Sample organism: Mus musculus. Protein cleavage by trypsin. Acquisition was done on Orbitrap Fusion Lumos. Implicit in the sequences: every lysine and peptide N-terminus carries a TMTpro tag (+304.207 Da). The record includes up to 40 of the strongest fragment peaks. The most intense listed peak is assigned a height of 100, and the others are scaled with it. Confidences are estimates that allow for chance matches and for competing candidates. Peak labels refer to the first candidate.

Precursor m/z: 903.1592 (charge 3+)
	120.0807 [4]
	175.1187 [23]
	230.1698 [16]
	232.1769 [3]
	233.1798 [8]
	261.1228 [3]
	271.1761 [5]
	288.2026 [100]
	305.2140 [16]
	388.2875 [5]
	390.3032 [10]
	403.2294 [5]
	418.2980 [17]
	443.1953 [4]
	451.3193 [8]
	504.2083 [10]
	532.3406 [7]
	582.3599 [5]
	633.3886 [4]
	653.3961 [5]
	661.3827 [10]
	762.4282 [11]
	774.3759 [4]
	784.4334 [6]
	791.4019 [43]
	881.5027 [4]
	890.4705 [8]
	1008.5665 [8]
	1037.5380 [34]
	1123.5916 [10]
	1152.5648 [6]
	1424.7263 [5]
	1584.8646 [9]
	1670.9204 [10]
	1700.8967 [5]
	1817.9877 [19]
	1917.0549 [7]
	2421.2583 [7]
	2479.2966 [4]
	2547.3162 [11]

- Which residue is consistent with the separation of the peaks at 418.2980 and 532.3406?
  With a residue mass of 114.0429, asparagine (N) matches the gap of 114.0426.

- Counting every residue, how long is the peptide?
  17 residues.

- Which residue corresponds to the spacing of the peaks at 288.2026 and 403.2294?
  Peak-to-peak difference 115.0268; matches aspartate (D), residue mass 115.0269.

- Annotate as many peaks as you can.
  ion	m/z
y1 +R	175.1187
y2 +I	288.2026
y3 +D	403.2294
y6 +PYQ	791.4019
y7 +V	890.4705
y8 +F	1037.5380
y9 +D	1152.5648
y10 +K	1584.8646
b1 +I	418.2980
b2 +N	532.3406
b3 +E	661.3827
b4 +T	762.4282
b6 +FV	1008.5665
b7 +D	1123.5916
b9 +KD	1670.9204
b10 +F	1817.9877
b11 +V	1917.0549
y2-NH3	271.1761
y6-NH3	774.3759
a1	390.3032
a3	633.3886
int PY	261.1228
int PYQD	504.2083
imm. F	120.0807
intact tag	305.2140

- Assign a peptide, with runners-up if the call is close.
  INETFVDKDFVPYQDIR - 99%

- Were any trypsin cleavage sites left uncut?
  1 missed: after K8.

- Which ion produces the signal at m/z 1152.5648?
  Peak at m/z 1152.5648, assigned y9: the last 9 residues (DFVPYQDIR), charge 1+.